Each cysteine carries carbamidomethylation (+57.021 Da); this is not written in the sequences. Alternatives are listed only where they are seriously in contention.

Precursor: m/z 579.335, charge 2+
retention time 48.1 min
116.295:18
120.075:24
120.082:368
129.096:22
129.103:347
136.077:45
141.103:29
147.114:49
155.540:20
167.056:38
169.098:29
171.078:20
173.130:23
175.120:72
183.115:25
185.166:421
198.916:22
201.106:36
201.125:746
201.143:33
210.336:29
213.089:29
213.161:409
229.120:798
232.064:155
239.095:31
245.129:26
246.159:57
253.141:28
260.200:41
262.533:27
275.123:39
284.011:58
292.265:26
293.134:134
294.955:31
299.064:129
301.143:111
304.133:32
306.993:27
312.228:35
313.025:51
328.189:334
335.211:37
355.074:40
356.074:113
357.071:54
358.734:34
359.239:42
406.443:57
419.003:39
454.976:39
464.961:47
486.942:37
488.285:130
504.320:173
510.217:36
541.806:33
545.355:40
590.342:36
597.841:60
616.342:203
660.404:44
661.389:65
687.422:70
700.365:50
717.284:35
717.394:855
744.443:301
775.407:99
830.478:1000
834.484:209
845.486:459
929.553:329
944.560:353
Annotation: y1 = 175.120, y2 = 246.159, y3 = 359.239, y4 = 488.285, y5 = 616.342, y6 = 717.394, y7 = 830.478, y8 = 929.553, b2 = 229.120, b3 = 328.189, y6-NH3 = 700.365, a2 = 201.125, internal LV-CO = 185.166, internal LV = 213.161
Peptide call: DLVITQELAR
How sure: very strong
Modified residues: none
Calculated monoisotopic mass: 1156.6452 Da
Matched intensity: 54%
Observed mass: 1156.655 Da
Residues the ladder does not order: D1-L2

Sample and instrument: Sampled organism(s): Homo sapiens. The digest was prepared with trypsin. The technique used to fragment the peptides was HCD.